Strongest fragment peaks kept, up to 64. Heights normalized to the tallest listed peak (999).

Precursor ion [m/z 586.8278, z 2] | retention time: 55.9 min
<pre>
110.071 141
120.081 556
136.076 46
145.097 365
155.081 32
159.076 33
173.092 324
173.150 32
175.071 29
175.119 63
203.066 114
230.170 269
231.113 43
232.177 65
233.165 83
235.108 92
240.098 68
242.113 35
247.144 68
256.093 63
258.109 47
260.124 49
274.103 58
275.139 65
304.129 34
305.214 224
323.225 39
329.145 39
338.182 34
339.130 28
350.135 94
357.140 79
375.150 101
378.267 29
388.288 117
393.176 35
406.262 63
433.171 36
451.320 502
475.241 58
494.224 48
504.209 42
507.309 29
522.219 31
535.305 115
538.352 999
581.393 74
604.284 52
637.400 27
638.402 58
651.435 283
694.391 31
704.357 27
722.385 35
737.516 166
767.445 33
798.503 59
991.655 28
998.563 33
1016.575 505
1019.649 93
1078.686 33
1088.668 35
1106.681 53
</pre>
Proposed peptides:
1) TASDFISK(tmtpro), 99%
PTMs: a TMTpro tag on K8
Elemental formula: C46[13C]7H86N10[15N]2O17
Error: +0.1 ppm
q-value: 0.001
Peak annotations: 120.081 [immonium F]; 145.097 [a2]; 155.081 [b2-H2O]; 159.076 [internal AS]; 173.092 [b2]; 175.071 [internal SD-CO]; 203.066 [internal SD]; 242.113 [b3-H2O]; 256.093 [internal ASD-H2O]; 260.124 [b3]; 274.103 [internal ASD]; 305.214 [cleaved tag]; 350.135 [internal SDF]; 357.140 [b4-H2O]; 375.150 [b4]; 451.320 [y1]; 494.224 [a5]; 504.209 [b5-H2O]; 522.219 [b5]; 538.352 [y2]; 651.435 [y3]; 798.503 [y4]

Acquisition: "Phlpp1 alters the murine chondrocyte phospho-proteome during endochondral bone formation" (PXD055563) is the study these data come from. Derived from Mus musculus. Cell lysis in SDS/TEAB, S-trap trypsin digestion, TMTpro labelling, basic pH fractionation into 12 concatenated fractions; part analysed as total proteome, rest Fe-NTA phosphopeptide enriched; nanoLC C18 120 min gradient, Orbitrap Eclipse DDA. Conditions of this sample: material: chondrocytes; extract: total protein (unenriched); fraction: 08. Digested with trypsin.